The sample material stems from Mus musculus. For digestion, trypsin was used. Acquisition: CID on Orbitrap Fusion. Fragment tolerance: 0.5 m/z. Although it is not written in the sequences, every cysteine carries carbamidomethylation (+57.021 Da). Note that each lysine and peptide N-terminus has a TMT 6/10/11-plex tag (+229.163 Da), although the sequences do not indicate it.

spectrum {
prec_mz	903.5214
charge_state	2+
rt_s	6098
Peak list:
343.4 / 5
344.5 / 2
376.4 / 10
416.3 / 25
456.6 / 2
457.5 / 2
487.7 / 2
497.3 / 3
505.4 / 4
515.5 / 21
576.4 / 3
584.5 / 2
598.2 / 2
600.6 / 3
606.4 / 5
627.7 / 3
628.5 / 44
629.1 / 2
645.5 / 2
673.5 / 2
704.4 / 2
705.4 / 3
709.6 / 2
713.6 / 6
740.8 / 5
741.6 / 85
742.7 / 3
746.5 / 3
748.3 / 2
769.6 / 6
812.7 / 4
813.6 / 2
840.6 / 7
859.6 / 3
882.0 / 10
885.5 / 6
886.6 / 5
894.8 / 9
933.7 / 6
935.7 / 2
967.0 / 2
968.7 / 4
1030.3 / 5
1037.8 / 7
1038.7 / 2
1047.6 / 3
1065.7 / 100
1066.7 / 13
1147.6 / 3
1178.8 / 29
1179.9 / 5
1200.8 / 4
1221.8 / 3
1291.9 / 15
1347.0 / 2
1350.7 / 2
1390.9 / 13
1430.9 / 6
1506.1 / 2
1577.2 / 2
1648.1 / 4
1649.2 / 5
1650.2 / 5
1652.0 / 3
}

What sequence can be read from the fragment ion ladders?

Taking the precursor at m/z 903.5214 with its charge of 2+, we get a neutral mass of 1805.028 Da.

Stepping through the y ions from the C-terminus, beginning from water plus a proton (19.018):
y1 376.4: +357.4 = K(+229.16)
y2 505.4: +129.0 = E
y3 606.4: +101.0 = T
y4 769.6: +163.2 = Y
y5 840.6: +71.0 = A
y ion 968.7: +128.1 = a gap that could be Q, or A + G
y ion 1065.7: +97.0 = P
y ion 1178.8: +113.1 = L/I
y ion 1291.9: +113.1 = L/I
y ion 1390.9: +99.0 = V
Taking the last y ion from MH+ leaves 415.1 = a gap that could be W, or A + D, or E + G, or S + V, after taking off the terminal +229.16

Start at 1.007 (a proton) and follow the b series from the N-terminus:
b ion 416.3: +415.3 = a gap that could be W, or A + D, or E + G, or S + V, after taking off the terminal +229.16
b ion 515.5: +99.2 = V
b ion 628.5: +113.0 = L/I
b ion 741.6: +113.1 = L/I
b ion 1037.8: +296.2 = a stretch that the mass alone does not identify
b ion 1200.8: +163.0 = Y
b ion 1430.9: +230.1 = a gap that could be D + D, or E + T, or M + V
How far from the last b ion to MH+ minus water? 357.1 = K(+229.16)

The steps fix (415.3 Da)VLLP(128.1 Da)AYTEK, where a mass stands for residues that they leave open. Each L may be isoleucine.

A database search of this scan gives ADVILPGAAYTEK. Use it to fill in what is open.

415.3 Da is (tmt)-AD, whose residues add up to 415.227.
128.1 Da is GA, whose residues add up to 128.059.
Whole peptide: calculated 1805.034 Da, measured 1805.028.

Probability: 99%
Fragment assignments: 376.4: y1, 416.3: b2, 505.4: y2, 515.5: b3, 600.6: a4, 606.4: y3, 628.5: b4, 713.6: a5, 741.6: b5, 742.7: b5 M+1, 769.6: y4, 840.6: y5, 894.8: parent-H2O²⁺, 968.7: y7, 1037.8: b9, 1038.7: b9 M+1, 1047.6: y8-H2O, 1065.7: y8, 1066.7: y8 M+1, 1178.8: y9, 1179.9: y9 M+1, 1200.8: b10, 1291.9: y10, 1390.9: y11, 1430.9: b12